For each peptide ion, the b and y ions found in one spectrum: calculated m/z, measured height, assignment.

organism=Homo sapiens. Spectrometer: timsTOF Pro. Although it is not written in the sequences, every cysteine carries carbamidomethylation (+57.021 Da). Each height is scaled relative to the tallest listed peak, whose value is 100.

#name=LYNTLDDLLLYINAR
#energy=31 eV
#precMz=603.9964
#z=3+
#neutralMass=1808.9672
idx,mass/charge,I(rel),Ion
1,360.199,50,y3
2,605.329,64,b5
3,636.346,63,y5
4,720.356,82,b6
5,749.430,100,y6
6,862.515,83,y7

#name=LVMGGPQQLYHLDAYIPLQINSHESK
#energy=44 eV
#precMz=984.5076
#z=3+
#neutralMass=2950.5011
idx,mass/charge,I(rel),Ion
1,344.200,83,b3
2,500.246,70,y4
3,576.804,89,y10++
4,587.278,93,y5
5,701.321,71,y6
6,726.869,52,b13++
7,762.387,8,b14++
8,811.413,66,b8
9,814.405,46,y7
10,843.919,83,b15++
11,942.464,65,y8
12,1055.548,38,y9
13,1152.601,100,y10
14,1304.661,75,y23++

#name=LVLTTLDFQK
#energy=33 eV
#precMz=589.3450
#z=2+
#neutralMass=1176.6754
idx,mass/charge,I(rel),Ion
1,422.240,89,y3
2,537.267,48,y4
3,650.351,37,y5
4,751.398,97,y6
5,756.450,45,b7
6,852.446,46,y7
7,965.530,100,y8

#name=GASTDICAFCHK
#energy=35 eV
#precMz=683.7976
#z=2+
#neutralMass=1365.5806
idx,mass/charge,I(rel),Ion
1,216.098,64,b3
2,317.146,54,b4
3,444.202,54,y3
4,545.257,100,b6
5,591.271,56,y4
6,662.308,54,y5
7,822.339,29,y6
8,935.423,41,y7
9,1050.450,49,y8
10,1151.497,56,y9
11,1238.529,52,y10

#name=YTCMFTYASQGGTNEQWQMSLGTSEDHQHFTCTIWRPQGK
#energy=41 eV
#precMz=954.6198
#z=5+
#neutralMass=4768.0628
idx,mass/charge,I(rel),Ion
1,493.283,49,y8++
2,623.822,53,y10++
3,703.258,61,b5
4,765.885,80,y12++
5,804.305,46,b6
6,898.444,88,y14++
7,967.369,100,b7
8,1020.479,66,y16++
9,1038.406,29,b8
10,1143.029,74,y19++
11,1145.588,14,y9
12,1199.572,41,y20++
13,1243.088,71,y21++

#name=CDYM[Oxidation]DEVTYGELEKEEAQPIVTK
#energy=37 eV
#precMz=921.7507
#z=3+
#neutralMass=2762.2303
idx,mass/charge,I(rel),Ion
1,439.128,50,b3
2,557.366,57,y5
3,586.164,86,b4
4,830.233,70,b6
5,1014.547,64,y9
6,1089.544,90,y19++
7,1103.943,100,b18++
8,1244.594,84,y21++

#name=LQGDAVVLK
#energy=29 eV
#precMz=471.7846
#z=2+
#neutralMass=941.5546
idx,mass/charge,I(rel),Ion
1,359.265,88,y3
2,458.334,75,y4
3,529.371,50,y5
4,644.398,91,y6
5,683.372,100,b7
6,701.419,53,y7
7,829.478,61,y8

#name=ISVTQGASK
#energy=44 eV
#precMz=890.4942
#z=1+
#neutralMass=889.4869
idx,mass/charge,I(rel),Ion
1,305.182,85,y3
2,586.320,70,b6
3,591.310,78,y6
4,690.378,48,y7
5,744.389,100,b8
6,777.410,49,y8

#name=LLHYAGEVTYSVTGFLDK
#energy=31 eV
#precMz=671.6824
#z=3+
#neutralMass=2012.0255
idx,mass/charge,I(rel),Ion
1,375.224,81,y3
2,433.735,98,y8++
3,492.761,62,b9++
4,522.292,60,y4
5,527.298,95,b4
6,565.790,54,y10++
7,579.314,80,y5
8,598.335,54,b5
9,655.356,68,b6
10,680.361,100,y6
11,746.378,51,b14++
12,779.430,60,y7
13,784.399,65,b7
14,866.462,86,y8
15,883.467,83,b8
16,984.515,42,b9
17,1029.525,59,y9
18,1130.573,31,y10
19,1147.578,54,b10
20,1229.641,85,y11
21,1234.610,65,b11

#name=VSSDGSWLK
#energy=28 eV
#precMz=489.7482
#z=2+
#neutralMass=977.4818
idx,mass/charge,I(rel),Ion
1,389.167,45,b4
2,446.188,57,b5
3,446.276,31,y3
4,533.220,26,b6
5,533.308,38,y4
6,590.330,27,y5
7,705.357,96,y6
8,792.389,55,y7
9,879.421,100,y8

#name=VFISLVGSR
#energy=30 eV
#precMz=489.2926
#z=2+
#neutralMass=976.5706
idx,mass/charge,I(rel),Ion
1,247.144,28,b2
2,319.172,22,y3
3,418.241,38,y4
4,531.325,23,y5
5,560.344,18,b5
6,618.357,100,y6
7,731.441,45,y7
8,878.509,26,y8

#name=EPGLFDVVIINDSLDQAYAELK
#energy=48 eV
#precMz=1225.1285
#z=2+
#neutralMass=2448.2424
idx,mass/charge,I(rel),Ion
1,389.239,69,y3
2,623.340,75,y5
3,694.377,90,y6
4,758.372,55,b7
5,822.436,100,y7
6,1083.609,50,b10
7,1252.606,62,y11
8,1366.649,46,y12
9,1592.817,15,y14

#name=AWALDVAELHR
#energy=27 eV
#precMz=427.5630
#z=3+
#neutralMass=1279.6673
idx,mass/charge,I(rel),Ion
1,258.124,38,b2
2,425.262,47,y3
3,476.764,67,y8++
4,554.305,61,y4
5,625.342,80,y5
6,724.410,58,y6
7,839.437,100,y7
8,952.521,17,y8
9,1023.558,14,y9